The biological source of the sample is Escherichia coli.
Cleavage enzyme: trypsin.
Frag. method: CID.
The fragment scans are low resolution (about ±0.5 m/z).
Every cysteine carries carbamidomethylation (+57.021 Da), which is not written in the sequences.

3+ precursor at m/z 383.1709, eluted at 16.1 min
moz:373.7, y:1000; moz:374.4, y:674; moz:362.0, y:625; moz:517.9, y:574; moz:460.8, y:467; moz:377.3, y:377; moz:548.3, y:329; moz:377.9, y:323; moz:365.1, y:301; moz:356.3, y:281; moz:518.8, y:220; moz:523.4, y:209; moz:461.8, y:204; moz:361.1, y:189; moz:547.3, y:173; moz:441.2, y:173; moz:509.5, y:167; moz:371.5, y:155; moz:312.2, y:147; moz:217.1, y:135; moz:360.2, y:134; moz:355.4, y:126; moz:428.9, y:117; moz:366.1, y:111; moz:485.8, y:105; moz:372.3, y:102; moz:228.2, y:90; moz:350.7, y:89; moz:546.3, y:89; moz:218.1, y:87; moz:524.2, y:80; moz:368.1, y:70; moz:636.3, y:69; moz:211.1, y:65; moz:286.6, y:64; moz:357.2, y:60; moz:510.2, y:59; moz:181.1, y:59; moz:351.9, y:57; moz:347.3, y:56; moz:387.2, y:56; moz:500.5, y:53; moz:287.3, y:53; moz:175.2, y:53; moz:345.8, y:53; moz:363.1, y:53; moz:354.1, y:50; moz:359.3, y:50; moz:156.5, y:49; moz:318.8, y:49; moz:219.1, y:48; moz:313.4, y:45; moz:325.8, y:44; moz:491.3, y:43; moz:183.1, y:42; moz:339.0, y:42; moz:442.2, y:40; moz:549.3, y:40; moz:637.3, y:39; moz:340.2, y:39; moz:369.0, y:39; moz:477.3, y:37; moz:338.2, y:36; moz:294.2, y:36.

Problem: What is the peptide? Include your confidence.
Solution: LNM[+15.9949]M[+15.9949]NAEHR (prob. 0.99)

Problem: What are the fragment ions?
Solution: 175.2 (y1), 228.2 (b2), 312.2 (y2), 377.3 (precursor-H2O 3+), 387.2 (y6 2+), 441.2 (y3), 442.2 (y3 isotope), 460.8 (y7 2+), 517.9 (y8 2+), 636.3 (b5)